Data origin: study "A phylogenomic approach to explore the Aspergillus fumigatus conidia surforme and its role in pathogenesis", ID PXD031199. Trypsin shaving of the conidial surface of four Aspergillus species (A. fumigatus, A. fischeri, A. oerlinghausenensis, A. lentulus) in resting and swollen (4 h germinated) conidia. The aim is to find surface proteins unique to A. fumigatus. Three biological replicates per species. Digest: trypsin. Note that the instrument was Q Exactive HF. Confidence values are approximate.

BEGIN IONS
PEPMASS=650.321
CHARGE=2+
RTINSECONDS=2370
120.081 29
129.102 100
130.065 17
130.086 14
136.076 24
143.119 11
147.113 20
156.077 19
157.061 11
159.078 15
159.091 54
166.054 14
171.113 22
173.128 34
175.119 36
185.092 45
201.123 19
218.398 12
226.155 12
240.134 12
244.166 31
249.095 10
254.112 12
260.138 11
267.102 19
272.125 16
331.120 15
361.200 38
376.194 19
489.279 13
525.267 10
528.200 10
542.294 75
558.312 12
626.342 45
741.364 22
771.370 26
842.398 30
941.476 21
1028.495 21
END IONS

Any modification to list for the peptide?
No, nothing to report.

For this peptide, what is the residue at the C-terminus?
Lysine, symbol K.

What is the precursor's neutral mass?
Taking the proton mass 1.00728 off the m/z and then multiplying by 2 gives 1298.627 Da.

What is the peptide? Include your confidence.
LGTWAGGDPSNPK 0.99

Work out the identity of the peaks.
129.102 = y1-H2O | 542.294 = y5 | 159.091 = imm W | 244.166 = y2 | 842.398 = y9 | 771.370 = y8 | 171.113 = b2 | 1028.495 = y10 | 147.113 = y1 | 130.086 = y1-NH3 | 226.155 = y2-H2O | 143.119 = a2 | 525.267 = y5-NH3

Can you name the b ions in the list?
b2.

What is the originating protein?
Crh-like protein (ALT_7684, A0AAN4PP40, Aspergillus lentulus), residues 204 to 216 (other genes whose proteins hold it: 2).